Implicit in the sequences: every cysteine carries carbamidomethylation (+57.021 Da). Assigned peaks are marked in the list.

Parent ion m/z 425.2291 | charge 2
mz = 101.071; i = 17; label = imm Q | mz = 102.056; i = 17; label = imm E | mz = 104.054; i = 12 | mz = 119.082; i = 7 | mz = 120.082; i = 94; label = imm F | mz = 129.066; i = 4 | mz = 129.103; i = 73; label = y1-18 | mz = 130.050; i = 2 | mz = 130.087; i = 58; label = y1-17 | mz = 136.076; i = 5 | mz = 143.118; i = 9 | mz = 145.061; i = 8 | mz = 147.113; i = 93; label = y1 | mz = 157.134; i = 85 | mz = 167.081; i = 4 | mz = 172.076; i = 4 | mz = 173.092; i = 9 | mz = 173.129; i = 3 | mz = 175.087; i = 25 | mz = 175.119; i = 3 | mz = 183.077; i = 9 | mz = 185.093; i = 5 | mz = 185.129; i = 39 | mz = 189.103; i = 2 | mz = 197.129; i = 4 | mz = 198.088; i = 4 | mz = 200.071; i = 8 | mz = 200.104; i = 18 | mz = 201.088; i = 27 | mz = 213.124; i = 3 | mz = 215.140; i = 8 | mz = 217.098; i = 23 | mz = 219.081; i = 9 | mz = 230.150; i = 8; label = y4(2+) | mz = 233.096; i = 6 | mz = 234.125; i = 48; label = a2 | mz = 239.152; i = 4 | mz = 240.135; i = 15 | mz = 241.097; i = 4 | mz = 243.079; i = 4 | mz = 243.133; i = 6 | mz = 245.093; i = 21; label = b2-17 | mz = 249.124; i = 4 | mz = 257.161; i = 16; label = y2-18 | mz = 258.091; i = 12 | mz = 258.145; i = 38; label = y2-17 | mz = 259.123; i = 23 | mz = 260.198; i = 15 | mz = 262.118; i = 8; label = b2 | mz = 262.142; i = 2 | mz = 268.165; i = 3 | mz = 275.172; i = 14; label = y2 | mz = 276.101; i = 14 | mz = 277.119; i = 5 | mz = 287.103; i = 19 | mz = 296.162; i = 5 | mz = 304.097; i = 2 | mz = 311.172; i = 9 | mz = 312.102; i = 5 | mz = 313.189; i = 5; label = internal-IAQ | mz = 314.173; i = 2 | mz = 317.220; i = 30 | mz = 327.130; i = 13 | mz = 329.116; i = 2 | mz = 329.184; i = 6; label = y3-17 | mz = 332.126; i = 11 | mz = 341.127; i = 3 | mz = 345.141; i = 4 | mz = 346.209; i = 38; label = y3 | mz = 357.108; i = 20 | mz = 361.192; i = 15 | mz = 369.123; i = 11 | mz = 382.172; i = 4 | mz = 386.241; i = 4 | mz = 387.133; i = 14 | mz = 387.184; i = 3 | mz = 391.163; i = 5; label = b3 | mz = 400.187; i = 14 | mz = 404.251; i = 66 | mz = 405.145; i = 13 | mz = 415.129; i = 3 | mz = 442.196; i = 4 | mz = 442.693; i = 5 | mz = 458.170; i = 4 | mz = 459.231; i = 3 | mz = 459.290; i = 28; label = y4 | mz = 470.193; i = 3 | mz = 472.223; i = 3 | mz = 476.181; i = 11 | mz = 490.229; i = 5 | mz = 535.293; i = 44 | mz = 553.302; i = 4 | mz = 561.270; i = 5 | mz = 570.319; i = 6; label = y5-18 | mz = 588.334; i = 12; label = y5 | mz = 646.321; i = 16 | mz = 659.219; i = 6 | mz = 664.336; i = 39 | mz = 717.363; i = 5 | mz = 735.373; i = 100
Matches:
  NFEIAQK (prob. 95%)
Calculated mass: 848.4392 Da; Share of listed intensity explained: 38%; Bonds covered: 5 of 6; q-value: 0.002; Protein: NAD nucleotidase (nadN, A0AAE6ISJ6); Protein positions: 234-240; Order not fixed by the main ion series: N1-F2
Probably co-isolated: IAEMSGIK (2+), giving 185.129 -> b2, 260.198 -> y2, 314.173 -> b3, 317.220 -> y3, 404.251 -> y4, 535.293 -> y5, 664.336 -> y6, 735.373 -> y7

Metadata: Conditions of this sample: material: cell pellet. Proteins were cut into peptides with trypsin. Instrument: Q Exactive.